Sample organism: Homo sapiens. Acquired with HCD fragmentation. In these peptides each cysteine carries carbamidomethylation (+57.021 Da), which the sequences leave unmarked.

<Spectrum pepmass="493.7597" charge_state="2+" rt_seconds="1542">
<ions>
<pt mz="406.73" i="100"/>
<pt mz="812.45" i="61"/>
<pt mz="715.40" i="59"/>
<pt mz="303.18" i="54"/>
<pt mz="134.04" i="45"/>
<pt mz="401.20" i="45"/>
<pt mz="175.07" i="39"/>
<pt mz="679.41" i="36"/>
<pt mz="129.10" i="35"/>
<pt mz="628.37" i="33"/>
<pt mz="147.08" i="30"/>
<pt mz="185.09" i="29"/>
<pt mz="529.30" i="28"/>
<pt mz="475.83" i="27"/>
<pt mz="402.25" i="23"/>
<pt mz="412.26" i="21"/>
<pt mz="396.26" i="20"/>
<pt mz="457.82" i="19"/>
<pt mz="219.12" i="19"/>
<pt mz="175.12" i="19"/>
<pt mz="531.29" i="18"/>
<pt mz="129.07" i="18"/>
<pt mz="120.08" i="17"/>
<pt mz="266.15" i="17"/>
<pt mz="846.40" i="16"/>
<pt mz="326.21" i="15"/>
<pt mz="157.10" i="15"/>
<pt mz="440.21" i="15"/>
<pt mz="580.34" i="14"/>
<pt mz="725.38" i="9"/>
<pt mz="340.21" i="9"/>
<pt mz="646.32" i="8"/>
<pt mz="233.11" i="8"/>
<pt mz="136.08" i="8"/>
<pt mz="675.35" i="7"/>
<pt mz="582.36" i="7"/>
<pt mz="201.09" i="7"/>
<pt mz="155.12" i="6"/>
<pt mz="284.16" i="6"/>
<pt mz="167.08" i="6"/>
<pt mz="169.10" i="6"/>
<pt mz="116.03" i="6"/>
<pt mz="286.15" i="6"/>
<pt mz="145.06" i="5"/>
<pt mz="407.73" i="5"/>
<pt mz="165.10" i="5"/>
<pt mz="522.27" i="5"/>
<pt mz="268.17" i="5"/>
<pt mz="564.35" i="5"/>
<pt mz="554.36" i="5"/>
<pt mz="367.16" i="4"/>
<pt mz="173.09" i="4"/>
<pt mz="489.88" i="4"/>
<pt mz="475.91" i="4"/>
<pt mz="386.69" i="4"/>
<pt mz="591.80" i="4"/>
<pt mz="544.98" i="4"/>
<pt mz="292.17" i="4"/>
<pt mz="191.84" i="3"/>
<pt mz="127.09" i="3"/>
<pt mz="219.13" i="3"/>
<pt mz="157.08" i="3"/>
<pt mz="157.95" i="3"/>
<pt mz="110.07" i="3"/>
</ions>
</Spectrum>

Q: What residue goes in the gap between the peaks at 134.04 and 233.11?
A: Here the gap is 99.07, a match for valine (V) with its residue mass of 99.07.

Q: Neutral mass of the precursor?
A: (m/z − 1.00728) × 2 = 985.505 Da.

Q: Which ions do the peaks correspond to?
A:
y1 +D	134.04
y2 +V	233.11
y4 +PA	401.20
y5 +K	529.30
y6 +V	628.37
y7 +S	715.40
y8 +P	812.45
y8^2	406.73
b2 +SS	175.07
y1-H2O	116.03
b5-H2O	440.21
a2	147.08
int(SP-CO)	157.10
int(SP-H2O)	167.08
int(PA)	169.10
int(SP)	185.09
int(PSV-H2O)	266.15
int(PAV)	268.17
int(PSV)	284.16
int(VKPA)	396.26
int(PSVK)	412.26
int(PSVKPA)	580.34

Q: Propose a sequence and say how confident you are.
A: SSPSVKPAVD
Confidence in the match: 99%

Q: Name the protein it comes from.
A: Anamorsin (CIAPIN1, Q6FI81), residues 182 to 191.